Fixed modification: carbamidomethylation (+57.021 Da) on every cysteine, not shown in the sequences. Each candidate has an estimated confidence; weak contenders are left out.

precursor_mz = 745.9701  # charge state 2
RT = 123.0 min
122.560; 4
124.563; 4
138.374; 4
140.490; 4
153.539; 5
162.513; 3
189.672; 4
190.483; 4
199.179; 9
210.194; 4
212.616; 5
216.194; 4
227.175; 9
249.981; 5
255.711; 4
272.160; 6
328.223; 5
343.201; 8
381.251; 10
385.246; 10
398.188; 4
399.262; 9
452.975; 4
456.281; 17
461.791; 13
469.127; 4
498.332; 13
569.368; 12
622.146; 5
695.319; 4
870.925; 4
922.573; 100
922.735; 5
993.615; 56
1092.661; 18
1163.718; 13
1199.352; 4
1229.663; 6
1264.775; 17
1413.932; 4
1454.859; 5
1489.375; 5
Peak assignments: y7 at 922.573, y7^2 at 461.791, y8 at 993.615, y10 at 1163.718, y11 at 1264.775, b2 at 227.175, b3 at 328.223, b4 at 399.262, b5 at 498.332, b6 at 569.368, b4-18 at 381.251, a2 at 199.179, TAV internal at 272.160, TAVA internal at 343.201, ITAV internal at 385.246
Suggested sequence: LITAVAPPVK[Succinyl]LLR (confidence 0.90)
PTMs: succinylation on K10 | Elemental formula: C70H123N17O18 | Precursor error: +1.6 ppm | Share of listed intensity explained: 67% | Protein: Altered inheritance of mitochondria protein 9, mitochondrial (AIM9, P40053) | Location: 506-518 | Organism: Saccharomyces cerevisiae | Observed mass: 1489.926 Da | Order taken from the database: P7-R13

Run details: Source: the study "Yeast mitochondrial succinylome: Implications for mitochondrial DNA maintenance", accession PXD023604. Sample source (organism): Saccharomyces cerevisiae. Experimental condition: material: mitochondria (mitoplasts); genotype: wild type; extract: anti-succinyllysine enrichment. Cleavage enzyme: trypsin. Fragmentation by HCD; spectra measured on LTQ Orbitrap Elite.